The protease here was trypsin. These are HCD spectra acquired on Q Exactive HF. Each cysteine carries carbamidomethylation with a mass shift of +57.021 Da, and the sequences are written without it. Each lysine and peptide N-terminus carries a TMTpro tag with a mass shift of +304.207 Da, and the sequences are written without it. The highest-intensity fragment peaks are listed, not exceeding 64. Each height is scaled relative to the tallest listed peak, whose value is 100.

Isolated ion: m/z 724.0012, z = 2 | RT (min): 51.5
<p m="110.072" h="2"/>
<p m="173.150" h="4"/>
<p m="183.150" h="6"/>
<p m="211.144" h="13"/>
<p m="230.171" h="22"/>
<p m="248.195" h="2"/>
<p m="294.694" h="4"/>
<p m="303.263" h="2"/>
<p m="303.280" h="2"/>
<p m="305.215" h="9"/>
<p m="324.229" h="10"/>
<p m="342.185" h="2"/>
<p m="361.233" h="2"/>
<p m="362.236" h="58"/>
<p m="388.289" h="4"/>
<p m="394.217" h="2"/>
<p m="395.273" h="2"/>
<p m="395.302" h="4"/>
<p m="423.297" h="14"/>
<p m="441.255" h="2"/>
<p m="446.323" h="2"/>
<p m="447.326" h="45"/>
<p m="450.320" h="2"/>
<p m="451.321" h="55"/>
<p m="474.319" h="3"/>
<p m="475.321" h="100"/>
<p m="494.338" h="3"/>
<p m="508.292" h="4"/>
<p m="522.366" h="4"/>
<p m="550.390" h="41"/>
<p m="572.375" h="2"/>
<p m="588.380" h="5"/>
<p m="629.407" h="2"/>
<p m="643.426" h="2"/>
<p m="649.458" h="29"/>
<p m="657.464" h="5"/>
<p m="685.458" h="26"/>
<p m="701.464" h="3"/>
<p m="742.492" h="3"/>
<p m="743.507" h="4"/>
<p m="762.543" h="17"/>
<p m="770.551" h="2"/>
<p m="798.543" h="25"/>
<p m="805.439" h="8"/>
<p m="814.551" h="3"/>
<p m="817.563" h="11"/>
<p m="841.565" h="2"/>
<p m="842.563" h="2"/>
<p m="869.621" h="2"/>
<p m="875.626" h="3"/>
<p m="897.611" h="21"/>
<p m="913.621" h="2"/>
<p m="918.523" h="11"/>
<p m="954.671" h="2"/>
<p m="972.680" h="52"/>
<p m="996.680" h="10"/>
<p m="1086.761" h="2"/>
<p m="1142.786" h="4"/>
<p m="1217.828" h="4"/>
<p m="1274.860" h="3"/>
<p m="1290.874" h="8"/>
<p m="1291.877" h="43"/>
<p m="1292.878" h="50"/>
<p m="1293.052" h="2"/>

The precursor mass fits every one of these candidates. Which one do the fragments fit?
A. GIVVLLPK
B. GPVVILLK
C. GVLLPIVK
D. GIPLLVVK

D, peptide GIPLLVVK.

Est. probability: 99%
Assigned peaks: 183.15 internal IP-CO | 211.14 internal IP | 305.22 tag ion | 324.23 internal IPL | 362.24 b1 | 423.30 internal PLLV | 447.33 a2 | 451.32 y1 | 475.32 b2 | 522.37 internal PLLVV | 550.39 y2 | 572.38 b3 | 649.46 y3 | 657.46 a4 | 685.46 b4 | 762.54 y4 | 770.55 a5 | 798.54 b5 | 869.62 a6 | 875.63 y5 | 897.61 b6 | 972.68 y6 | 996.68 b7